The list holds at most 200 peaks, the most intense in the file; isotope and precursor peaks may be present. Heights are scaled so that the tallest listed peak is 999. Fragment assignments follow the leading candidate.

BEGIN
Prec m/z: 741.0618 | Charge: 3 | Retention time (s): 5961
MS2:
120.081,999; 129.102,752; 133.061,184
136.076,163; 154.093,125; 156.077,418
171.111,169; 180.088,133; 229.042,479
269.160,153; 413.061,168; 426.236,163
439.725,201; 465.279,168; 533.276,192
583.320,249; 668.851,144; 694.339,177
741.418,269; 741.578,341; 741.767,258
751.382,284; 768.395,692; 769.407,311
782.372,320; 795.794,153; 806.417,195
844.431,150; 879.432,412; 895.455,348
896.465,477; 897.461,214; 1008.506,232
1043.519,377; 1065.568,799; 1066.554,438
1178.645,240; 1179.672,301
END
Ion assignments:
- 156.077: y1
- 269.160: y2
- 583.320: y5
- 768.395: y7
- 896.465: y8
- 1043.519: y9
- 426.236: b4
- 782.372: b8
- 895.455: b9
- 1065.568: b11
- 533.276: b11++
- 1178.645: b12
- 694.339: y6-NH3
- 751.382: y7-NH3
- 879.432: y8-NH3
- 439.725: b9-NH3++
- 120.081: F immonium
- 897.461: y8 13C
Possible peptides:
#1 KEPAPDSGLLGLFQGQNSLLH (90%)
Mods: none
Error: +4.4 ppm
Matched intensity: 57%
Bond coverage: 10 of 20
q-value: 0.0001
Protein's organism: Homo sapiens
Measured neutral mass: 2220.164 Da
Order not shown by the fragments: K1-A4, P5-G8, L10-G11, G15-Q16, N17-L19

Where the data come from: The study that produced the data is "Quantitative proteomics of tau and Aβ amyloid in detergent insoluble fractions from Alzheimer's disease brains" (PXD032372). The biological source of the sample is Homo sapiens. Cleaved with Lys-N. How were the spectra acquired? On Orbitrap Eclipse, using HCD.